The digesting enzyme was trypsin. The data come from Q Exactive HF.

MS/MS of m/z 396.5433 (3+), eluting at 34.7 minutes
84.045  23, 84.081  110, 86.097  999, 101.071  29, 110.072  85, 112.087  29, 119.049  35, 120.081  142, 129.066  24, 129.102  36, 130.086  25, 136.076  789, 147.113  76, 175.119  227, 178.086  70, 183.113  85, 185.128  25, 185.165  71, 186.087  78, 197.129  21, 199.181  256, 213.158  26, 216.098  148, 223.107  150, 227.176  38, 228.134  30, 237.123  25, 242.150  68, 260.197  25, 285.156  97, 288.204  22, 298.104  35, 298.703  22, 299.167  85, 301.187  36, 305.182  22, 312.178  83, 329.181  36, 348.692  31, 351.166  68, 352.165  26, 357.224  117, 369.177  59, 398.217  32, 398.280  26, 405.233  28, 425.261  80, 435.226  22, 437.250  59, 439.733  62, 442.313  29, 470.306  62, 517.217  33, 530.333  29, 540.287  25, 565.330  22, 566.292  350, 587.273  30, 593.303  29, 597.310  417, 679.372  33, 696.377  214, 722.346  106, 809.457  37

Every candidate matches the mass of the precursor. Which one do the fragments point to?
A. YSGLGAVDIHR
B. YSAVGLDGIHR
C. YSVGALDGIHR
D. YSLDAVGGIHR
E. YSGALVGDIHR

Option E. Counting the matched b and y ions gives 4 for A, 4 for B, 4 for C, 3 for D and 9 for E.

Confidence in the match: 0.99
Ions assigned: 175.119 (y_1) | 312.178 (y_2) | 425.261 (y_3) | 540.287 (y_4) | 597.310 (y_5) | 696.377 (y_6) | 348.692 (y_6^2+) | 809.457 (y_7) | 405.233 (y_7^2+) | 223.107 (a_2) | 101.071 (internal GA-28) | 129.066 (internal GA) | 185.128 (internal AL) | 185.165 (internal LV-28) | 213.158 (internal LV) | 216.098 (internal SGA) | 242.150 (internal GAL) | 329.181 (internal SGAL) | 86.097 (imm L/I) | 110.072 (imm H) | 112.087 (imm R-17) | 136.076 (imm Y)